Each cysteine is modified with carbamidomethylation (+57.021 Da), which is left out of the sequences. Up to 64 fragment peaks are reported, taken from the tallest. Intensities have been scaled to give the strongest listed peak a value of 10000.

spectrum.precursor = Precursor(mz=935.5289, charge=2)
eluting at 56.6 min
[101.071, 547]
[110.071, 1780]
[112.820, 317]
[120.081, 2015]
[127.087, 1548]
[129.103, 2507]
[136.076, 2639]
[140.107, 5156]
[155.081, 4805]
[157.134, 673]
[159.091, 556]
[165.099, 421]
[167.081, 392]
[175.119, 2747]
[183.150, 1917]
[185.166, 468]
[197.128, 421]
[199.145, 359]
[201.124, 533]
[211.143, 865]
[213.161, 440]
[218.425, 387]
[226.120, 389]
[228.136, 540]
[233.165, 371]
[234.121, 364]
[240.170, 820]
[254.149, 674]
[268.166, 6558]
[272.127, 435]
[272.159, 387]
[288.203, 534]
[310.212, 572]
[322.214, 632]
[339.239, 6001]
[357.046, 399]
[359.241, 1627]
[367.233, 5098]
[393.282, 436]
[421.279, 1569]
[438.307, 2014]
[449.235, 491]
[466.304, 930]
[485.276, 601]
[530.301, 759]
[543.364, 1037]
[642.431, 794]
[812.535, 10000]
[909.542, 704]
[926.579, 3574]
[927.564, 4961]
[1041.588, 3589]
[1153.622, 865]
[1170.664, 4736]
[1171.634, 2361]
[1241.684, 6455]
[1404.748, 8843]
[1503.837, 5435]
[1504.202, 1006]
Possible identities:
* GPLVVYAEDNGIVK(+56.03)ALR: probable
Modified residues: propionylation on K14
Chemical formula: C85H140N22O25
Error: +3.9 ppm
Matched intensity: 61%
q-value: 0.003
Measured neutral mass: 1869.043 Da
Stretches of unproven order: G1-P2, A7-D9, G11-I12
Ions assigned:
175.119  y1 +R
288.203  y2 +L
359.241  y3 +A
543.364  y4 +K(+56.03)
642.431  y5 +V
812.535  y7 +GI
926.579  y8 +N
1241.684  y11 +AED
1404.748  y12 +Y
155.081  b2 +GP
268.166  b3 +L
367.233  b4 +V
466.304  b5 +V
1153.622  y10-NH3
127.087  a2
240.170  a3
339.239  a4
438.307  a5
183.150  PL-CO internal
185.166  LV-CO internal
199.145  VV internal
211.143  PL internal
213.161  LV internal
310.212  PLV internal
136.076  immonium Y

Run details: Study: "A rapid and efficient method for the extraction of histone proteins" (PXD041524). The sample is from Saccharomyces cerevisiae. The protease here was trypsin. The experiment used Q Exactive HF as its mass spectrometer.